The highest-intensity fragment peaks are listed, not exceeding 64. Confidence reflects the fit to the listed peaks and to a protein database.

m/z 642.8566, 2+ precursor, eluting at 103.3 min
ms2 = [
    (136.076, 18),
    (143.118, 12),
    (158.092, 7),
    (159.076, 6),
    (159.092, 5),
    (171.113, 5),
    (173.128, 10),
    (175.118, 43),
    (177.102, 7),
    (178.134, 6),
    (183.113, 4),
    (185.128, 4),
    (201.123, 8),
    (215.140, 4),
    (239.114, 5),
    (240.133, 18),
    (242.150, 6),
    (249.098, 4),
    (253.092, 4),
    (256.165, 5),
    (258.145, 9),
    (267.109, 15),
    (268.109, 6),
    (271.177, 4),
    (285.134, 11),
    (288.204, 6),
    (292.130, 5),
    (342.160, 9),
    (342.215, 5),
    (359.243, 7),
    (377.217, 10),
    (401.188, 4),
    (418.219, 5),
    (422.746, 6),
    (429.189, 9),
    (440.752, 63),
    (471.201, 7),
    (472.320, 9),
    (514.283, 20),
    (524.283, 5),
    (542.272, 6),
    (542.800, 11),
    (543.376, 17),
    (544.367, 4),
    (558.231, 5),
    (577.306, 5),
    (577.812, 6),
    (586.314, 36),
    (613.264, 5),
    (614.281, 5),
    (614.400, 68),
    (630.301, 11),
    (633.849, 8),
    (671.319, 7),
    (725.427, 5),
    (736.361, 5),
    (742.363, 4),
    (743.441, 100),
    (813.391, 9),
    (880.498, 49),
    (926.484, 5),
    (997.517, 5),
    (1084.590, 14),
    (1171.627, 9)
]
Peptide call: LSGFHEAALALR
Confidence in the match: 0.99
Precursor error: +0.0 ppm
Explained intensity: 78%
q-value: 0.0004
Peptide ends: one end was not made by the enzyme
Stretches of unproven order: none
Peak assignments: y1 at 175.12, y2 at 288.20, y3 at 359.24, y4 at 472.32, y6 at 614.40, y7 at 743.44, y8 at 880.50, y8^2 at 440.75, y9^2 at 514.28, y10 at 1084.59, y10^2 at 542.80, y11 at 1171.63, y11^2 at 586.31, b2 at 201.12, b3 at 258.15, b5 at 542.27, b6 at 671.32, b7 at 742.36, b8 at 813.39, b9 at 926.48, b10 at 997.52, y1-NH3 at 158.09, y2-NH3 at 271.18, y3-NH3 at 342.22, y7-H2O at 725.43, y11-H2O^2 at 577.31, b2-H2O at 183.11, b3-H2O at 240.13, a2 at 173.13, prec-H2O^2 at 633.85, int. AL at 185.13, int. HE-CO at 239.11, int. HE-H2O at 249.10, int. AAL at 256.17, int. HE at 267.11, int. FH at 285.13, int. SGF at 292.13, int. SGFH at 429.19, int. GFHE at 471.20, y11-H2O^2 M+1 at 577.81

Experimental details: Sample from Cupriavidus metallidurans CH34. Experimental condition: medium: Tris-buffered mineral salt medium with sodium gluconate. Cleaved with trypsin. Fragmentation: HCD; instrument: Orbitrap Exploris 480.